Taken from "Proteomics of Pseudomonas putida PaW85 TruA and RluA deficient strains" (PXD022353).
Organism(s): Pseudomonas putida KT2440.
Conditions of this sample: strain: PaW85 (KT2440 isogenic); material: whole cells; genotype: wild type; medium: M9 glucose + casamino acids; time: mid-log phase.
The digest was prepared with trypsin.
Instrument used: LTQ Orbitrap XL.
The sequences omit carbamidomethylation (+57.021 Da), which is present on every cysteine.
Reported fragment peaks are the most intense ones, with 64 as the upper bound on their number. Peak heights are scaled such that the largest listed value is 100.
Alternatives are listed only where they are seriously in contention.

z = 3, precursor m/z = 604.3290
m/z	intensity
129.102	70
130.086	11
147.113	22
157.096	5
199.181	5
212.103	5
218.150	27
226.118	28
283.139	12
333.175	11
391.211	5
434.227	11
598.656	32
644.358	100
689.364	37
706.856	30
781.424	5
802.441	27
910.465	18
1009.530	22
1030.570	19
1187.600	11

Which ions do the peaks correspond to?
147.113 y1; 333.175 y3; 434.227 y4; 644.358 y6; 781.424 y7; 391.211 y7++; 910.465 y8; 1009.530 y9; 689.364 b7; 802.441 b8; 1030.570 b10; 129.102 y1-H2O; 130.086 y1-NH3; 598.656 prec-NH3+++

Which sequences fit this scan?
1. KGMATSLLVEHPLTGEK, probability 0.99

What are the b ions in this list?
b7, b8 and b10.